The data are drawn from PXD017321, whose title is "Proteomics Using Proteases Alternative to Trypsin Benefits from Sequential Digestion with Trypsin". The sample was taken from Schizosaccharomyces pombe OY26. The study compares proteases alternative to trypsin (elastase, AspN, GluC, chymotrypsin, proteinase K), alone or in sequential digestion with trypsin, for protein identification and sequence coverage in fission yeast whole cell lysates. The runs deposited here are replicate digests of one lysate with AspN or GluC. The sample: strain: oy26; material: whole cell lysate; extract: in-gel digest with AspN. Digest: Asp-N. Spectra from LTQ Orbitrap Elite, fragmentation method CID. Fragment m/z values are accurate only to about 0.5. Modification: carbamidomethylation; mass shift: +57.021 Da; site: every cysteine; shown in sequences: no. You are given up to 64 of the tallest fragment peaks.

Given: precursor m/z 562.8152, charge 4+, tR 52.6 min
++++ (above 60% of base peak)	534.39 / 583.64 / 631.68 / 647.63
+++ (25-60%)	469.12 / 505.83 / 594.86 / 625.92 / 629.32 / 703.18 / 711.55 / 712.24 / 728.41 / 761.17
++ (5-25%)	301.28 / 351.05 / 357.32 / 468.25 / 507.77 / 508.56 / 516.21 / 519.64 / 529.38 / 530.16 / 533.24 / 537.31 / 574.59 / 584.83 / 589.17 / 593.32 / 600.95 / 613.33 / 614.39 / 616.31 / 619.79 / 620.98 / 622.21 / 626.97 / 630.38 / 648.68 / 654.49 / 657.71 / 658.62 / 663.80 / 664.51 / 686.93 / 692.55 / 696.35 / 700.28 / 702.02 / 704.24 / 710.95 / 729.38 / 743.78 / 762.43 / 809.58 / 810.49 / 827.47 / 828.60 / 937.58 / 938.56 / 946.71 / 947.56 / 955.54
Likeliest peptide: DDREIVVQKARPVQEQPIK (confident, 99%)
Mods: none
Chemical formula: C97H166N30O31
Error: -0.8 ppm
Bond coverage: 7 of 18
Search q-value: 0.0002
Organism: Schizosaccharomyces pombe
Order taken from the database: D1-E4, A10-Q16, P17-K19
Ion assignments:
mz,ion
357.32,y3
583.64,y10++
647.63,y11++
711.55,y12++
761.17,y13++
507.77,y13+++
516.21,b4
629.32,b5
728.41,b6
827.47,b7
955.54,b8
946.71,b16++
631.68,b16+++
630.38,b5 isotope
729.38,b6 isotope
828.60,b7 isotope